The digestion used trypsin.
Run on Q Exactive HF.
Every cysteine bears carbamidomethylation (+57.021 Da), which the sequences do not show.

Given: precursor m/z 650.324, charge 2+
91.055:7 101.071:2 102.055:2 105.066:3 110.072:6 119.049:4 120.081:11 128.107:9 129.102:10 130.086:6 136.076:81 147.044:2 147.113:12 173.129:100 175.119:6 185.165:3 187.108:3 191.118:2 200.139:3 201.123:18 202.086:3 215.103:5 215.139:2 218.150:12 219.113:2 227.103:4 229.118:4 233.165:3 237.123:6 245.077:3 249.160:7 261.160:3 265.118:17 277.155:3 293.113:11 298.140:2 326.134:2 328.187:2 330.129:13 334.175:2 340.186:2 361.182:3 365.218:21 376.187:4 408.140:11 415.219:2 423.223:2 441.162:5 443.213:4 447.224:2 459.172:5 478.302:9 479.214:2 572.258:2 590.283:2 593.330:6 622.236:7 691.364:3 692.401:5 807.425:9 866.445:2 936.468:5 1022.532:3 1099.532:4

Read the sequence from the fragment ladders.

The neutral mass of the precursor (m/z 650.324, 2+) is 1298.633 Da.

y ladder from the C-terminus, baseline water + proton = 19.018:
y1 147.113: +128.095 = K
y2 218.150: +71.037 = A
y3 365.218: +147.068 = F
y4 478.302: +113.084 = L/I
y5 593.330: +115.028 = D
y6 692.401: +99.071 = V
y7 807.425: +115.024 = D
y8 936.468: +129.043 = E
y9 1099.532: +163.064 = Y
The whole peptide (MH+) lies 200.11 above the last y ion, matching a gap that fits L/I + S, or T + V (order open)

So far the sequence reads [gap 200.11]YEDVDLFAK, with masses in place of the unread parts. Each L may be isoleucine.

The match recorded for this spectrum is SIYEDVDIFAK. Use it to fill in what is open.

200.11: SI, 200.116 by calculation
Calculated mass 1298.639 Da; observed 1298.633 Da.

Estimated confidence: near certain, 99%
Fragment annotation:
  147.113 y1
  218.150 y2
  365.218 y3
  478.302 y4
  593.330 y5
  692.401 y6
  807.425 y7
  936.468 y8
  1099.532 y9
  201.123 b2
  129.102 y1-H2O
  130.086 y1-NH3
  200.139 y2-H2O
  173.129 a2
  187.108 DV-CO internal
  191.118 FA-CO internal
  215.103 DV internal
  219.113 FA internal
  229.118 DI internal
  233.165 IF-CO internal
  245.077 ED internal
  249.160 IY-CO internal
  261.160 IF internal
  265.118 YE-CO internal
  277.155 IY internal
  293.113 YE internal
  328.187 VDI internal
  330.129 DVD internal
  376.187 DIF internal
  408.140 YED internal
  443.213 DVDI internal
  447.224 DIFA internal
  459.172 EDVD internal
  102.055 immonium E
  120.081 immonium F
  136.076 immonium Y